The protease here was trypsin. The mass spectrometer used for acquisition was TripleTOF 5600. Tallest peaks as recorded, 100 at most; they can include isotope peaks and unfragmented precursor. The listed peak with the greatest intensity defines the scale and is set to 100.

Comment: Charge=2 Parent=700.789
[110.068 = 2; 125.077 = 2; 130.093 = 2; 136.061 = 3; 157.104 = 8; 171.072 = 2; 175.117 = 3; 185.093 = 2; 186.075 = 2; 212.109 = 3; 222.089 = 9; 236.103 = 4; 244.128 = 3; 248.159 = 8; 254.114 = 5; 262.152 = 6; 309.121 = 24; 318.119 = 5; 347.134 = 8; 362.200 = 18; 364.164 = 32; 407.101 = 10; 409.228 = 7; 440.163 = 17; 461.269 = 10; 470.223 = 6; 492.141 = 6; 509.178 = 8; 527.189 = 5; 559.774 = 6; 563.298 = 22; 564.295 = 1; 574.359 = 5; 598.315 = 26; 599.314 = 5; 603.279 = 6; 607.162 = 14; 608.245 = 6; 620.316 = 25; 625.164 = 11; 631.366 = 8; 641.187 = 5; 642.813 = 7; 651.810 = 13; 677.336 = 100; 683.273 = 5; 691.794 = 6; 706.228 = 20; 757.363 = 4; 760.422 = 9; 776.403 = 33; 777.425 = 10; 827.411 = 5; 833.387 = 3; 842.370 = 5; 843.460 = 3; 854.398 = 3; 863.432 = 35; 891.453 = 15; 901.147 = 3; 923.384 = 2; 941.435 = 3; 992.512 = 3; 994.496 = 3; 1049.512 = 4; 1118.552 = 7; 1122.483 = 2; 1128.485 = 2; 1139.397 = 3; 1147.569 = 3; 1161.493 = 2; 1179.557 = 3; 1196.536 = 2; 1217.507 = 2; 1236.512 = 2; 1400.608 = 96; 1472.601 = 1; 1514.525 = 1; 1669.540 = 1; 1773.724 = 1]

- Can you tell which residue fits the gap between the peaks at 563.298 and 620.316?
  Delta = 57.018; match: glycine (G) (residue mass 57.021).

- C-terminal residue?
  The residue is arginine (R).

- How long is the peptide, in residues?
  Its length is 13 residues.

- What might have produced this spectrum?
  [Gln->pyro-Glu]-QQS[Phospho]MSVGGPGFSR, almost certain

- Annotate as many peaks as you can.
  * 175.12 = y1
* 222.09 = b2-H2O
* 244.13 = int SVG
* 262.15 = y2
* 309.12 = b3-H3PO4
* 407.10 = b3
* 409.23 = y3
* 440.16 = b4-H3PO4
* 527.19 = b5-H3PO4
* 563.30 = y5
* 603.28 = y6-NH3
* 607.16 = b5-H2O
* 620.32 = y6
* 625.16 = b5
* 651.81 = prec-H3PO4 2+
* 677.34 = y7
* 683.27 = b7-H3PO4
* 691.79 = prec-H2O 2+
* 706.23 = b6-H2O
* 776.40 = y8
* 863.43 = y9
* 994.50 = y10
* 1128.49 = b12-H3PO4
* 1161.49 = y11

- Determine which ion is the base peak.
  The identity of the m/z 677.336 peak is y7: the last 7 residues (GGPGFSR), charge 1+.

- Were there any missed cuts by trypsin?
  Zero.